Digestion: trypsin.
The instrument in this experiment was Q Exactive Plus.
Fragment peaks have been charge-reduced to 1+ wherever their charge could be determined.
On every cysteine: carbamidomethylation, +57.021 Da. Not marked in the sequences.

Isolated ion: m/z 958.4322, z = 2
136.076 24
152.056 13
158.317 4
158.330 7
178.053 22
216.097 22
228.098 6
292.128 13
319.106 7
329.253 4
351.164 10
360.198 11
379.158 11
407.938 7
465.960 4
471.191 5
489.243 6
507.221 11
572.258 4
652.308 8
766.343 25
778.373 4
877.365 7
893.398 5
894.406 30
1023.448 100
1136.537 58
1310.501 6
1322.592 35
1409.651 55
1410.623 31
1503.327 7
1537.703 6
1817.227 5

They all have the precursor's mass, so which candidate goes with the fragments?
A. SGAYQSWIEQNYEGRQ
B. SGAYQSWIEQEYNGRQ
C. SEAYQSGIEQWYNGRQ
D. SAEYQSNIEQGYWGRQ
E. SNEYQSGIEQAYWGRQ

Answer: A (SGAYQSWIEQNYEGRQ). Matched b and y ion counts: 14 for A, 12 for B, 1 for C, 5 for D and 1 for E.

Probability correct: 99%
What each peak is:
immonium Y: 136.08
b3: 216.10
int. YQ: 292.13
a4: 351.16
y3: 360.20
b4: 379.16
y4: 489.24
b5: 507.22
y5: 652.31
y6: 766.34
y7-NH3: 877.37
b8: 893.40
y7: 894.41
y8: 1023.45
y9: 1136.54
y10: 1322.59
y11: 1409.65
b12-NH3: 1410.62
y12: 1537.70